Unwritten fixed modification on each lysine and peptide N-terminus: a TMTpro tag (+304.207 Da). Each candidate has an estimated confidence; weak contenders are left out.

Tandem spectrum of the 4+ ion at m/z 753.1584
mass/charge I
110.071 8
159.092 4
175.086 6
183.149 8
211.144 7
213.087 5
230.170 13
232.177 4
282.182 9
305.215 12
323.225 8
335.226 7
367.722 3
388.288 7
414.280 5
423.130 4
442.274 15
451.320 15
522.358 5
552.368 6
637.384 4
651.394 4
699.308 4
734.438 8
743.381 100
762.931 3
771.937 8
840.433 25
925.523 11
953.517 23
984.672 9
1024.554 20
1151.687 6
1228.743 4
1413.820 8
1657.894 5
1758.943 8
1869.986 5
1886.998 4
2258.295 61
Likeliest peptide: HWDPLAVQTDEGQEDKTK [0.99]
Error: +0.7 ppm; Matched intensity: 70%; Backbone bonds with an ion: 14 of 17; Protein's organism: Mus musculus; Precursor neutral mass: 3008.604 Da; Residues the ladder does not order: W2-D3, G12-Q13, E14-D15
Labelled peaks:
ion	m/z
y_1	451.320
y_2	552.368
y_3	984.672
y_5	1228.743
y_7	1413.820
y_8++	771.937
y_9	1657.894
y_10	1758.943
y_11	1886.998
b_1	442.274
b_3	743.381
b_4	840.433
b_5	953.517
b_6	1024.554
y_8-H2O++	762.931
y_11-NH3	1869.986
a_1	414.280
a_5	925.523
int PL-CO	183.149
int PL	211.144
int DP	213.087
int PLA	282.182
imm. H	110.071
imm. W	159.092
whole tag	305.215

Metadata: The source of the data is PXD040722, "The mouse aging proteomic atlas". This one is from Mus musculus. Sample details: strain: C57BL/6J; genotype: wild type; mixed in run: ages 6, 15, 24 and 30 months. The proteins were cleaved with trypsin. Which instrument? Orbitrap Fusion Lumos.